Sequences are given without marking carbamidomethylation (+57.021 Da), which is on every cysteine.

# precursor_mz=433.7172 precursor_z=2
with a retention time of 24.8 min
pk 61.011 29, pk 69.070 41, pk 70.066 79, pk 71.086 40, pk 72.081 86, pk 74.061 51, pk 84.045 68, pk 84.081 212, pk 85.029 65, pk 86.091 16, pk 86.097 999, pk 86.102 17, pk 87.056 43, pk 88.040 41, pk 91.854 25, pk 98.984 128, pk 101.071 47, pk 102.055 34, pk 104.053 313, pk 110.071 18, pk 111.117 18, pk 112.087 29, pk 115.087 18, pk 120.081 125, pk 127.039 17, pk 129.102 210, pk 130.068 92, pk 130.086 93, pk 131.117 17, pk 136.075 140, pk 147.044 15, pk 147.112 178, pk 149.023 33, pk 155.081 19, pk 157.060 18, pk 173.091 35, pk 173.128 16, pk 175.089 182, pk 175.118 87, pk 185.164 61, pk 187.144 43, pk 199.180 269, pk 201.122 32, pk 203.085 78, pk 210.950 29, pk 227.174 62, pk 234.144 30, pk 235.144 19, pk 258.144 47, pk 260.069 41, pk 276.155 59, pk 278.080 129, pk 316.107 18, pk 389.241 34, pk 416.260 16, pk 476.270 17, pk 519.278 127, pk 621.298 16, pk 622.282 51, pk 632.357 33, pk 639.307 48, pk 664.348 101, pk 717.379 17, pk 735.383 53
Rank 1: MASTSLEK [very high]
Modifications: none
Elemental formula: C35H63N9O14S
Theoretical neutral mass: 865.4215 Da
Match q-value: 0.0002
Protein match: 20S rRNA accumulation protein 4 (TSR4, P25040)
Protein's organism: Saccharomyces cerevisiae
Measured neutral mass: 865.420 Da
Matched peaks:
ion	m/z
imm T	74.061
imm E-H2O	84.045
imm K-NH3	84.081
imm L/I	86.097
imm E	102.055
imm M	104.053
y1-H2O	129.102
y1-NH3	130.086
y1	147.112
int SL-CO	173.128
a2	175.089
int SL	201.122
b2	203.085
y2-H2O	258.144
y2	276.155
y3	389.241
y4	476.270
y6	664.348
y7-H2O	717.379
y7	735.383

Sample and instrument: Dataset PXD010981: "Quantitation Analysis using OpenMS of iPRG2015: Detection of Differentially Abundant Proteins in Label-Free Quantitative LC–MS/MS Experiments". Organism of origin: Saccharomyces cerevisiae. Yeast tryptic digest (200 ng) spiked with six protein digests; reduced, iodoacetamide-alkylated, trypsin digested; 110 min C18 nanoLC gradient on Easy-nLC 1000; Q Exactive DDA top-10 HCD, profile mode. Sample details: strain: S288c (ATCC 204508); material: tryptic digest of whole cells with spiked-in protein digests; spike-in mixture: sample 1. Proteolysis: trypsin. Fragmentation was carried out by HCD, with Q Exactive as the instrument.